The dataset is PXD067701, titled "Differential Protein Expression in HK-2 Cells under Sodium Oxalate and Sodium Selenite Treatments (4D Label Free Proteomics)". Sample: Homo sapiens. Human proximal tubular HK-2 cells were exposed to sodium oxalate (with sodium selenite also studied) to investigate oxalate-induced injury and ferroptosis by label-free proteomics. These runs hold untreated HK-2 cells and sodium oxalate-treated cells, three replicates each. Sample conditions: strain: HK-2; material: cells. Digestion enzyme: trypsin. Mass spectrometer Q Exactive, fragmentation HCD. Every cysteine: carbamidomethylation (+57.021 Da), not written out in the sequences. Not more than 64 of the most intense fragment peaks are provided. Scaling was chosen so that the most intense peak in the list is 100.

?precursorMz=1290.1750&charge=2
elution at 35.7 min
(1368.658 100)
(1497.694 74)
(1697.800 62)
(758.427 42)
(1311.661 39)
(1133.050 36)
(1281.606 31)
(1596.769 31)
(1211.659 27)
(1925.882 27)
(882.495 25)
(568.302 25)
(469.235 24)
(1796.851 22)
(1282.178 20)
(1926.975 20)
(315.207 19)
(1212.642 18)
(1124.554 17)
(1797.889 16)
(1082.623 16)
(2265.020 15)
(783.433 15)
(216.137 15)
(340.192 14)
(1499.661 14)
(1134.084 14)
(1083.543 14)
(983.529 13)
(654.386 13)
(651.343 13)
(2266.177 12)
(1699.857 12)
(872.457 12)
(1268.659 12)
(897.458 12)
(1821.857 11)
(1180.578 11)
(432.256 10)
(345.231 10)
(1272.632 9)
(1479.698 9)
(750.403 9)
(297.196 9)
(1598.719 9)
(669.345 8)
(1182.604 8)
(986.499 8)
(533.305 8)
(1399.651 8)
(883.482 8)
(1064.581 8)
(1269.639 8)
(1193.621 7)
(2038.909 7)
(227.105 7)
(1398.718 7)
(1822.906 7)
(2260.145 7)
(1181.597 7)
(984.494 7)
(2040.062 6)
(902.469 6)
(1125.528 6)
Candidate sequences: {"SKVPEIEVTVEGPNNNNPQTSAVR": "99%"}
Modifications: none
Calculated monoisotopic mass: 2578.2987 Da
Mass error: +14.2 ppm
Cleavages seen: 15 of 23
Protein: General transcription factor II-I (GTF2I, P78347)
Taxon: Homo sapiens
Measured neutral mass: 2578.335 Da
Ions assigned:
216.137  b(2)
227.105  PE internal
297.196  b(3)-H2O
315.207  b(3)
345.231  y(3)
432.256  y(4)
533.305  y(5)
568.302  PEIEV internal
654.386  b(6)
669.345  PEIEVT internal
758.427  y(7)
783.433  b(7)
872.457  y(8)
882.495  b(8)
983.529  b(9)
986.499  y(9)
1064.581  b(10)-H2O
1082.623  b(10)
1124.554  y(21)-NH3^2
1133.050  y(21)^2
1182.604  y(22)^2
1193.621  b(11)-H2O
1211.659  b(11)
1268.659  b(12)
1311.661  y(12)
1368.658  y(13)
1479.698  y(14)-H2O
1497.694  y(14)
1596.769  y(15)
1697.800  y(16)